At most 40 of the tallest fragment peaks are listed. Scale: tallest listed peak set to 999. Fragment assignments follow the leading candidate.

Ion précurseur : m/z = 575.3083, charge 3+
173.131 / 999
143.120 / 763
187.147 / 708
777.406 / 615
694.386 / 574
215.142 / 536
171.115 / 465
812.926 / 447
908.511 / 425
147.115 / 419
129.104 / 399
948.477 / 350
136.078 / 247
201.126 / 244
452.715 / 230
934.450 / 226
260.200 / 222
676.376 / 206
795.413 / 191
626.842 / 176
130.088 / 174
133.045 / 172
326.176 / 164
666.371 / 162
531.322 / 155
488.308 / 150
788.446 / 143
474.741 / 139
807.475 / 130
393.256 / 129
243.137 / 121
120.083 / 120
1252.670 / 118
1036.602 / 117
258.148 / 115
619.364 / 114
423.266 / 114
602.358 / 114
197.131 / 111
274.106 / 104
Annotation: [(147.115, "y1+"), (260.200, "y2+"), (423.266, "y3+"), (666.371, "y5+"), (795.413, "y6+"), (1036.602, "y8+"), (1252.670, "y10+"), (626.842, "y10++"), (676.376, "y11++"), (777.406, "y13++"), (812.926, "y14++"), (171.115, "b2+"), (258.148, "b3+"), (129.104, "y1-H2O+"), (130.088, "y1-NH3+"), (143.120, "a2+"), (215.142, "int(IE-CO)"), (243.137, "int(IE)"), (274.106, "int(ASD)"), (136.078, "Y immonium")]
Likeliest peptide: VASDVSEKIEGWYLK
Assignment confidence: 0.99
Competing matches: none in contention
Elemental formula: C79H122N18O25
Calculated mass: 1722.8829 Da
Mass error: +11.7 ppm
Share of listed intensity explained: 51%
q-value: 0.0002
Neutral mass: 1722.903 Da
Order not fixed by the main ion series: S6-E7, K8-I9, G11-W12

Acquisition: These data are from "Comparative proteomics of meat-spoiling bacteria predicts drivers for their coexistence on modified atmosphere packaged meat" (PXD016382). Sample details: material: bacterial cells; medium: meat simulation medium; time: exponential growth phase. Protease: trypsin. Spectra from Q Exactive HF-X, fragmentation method HCD.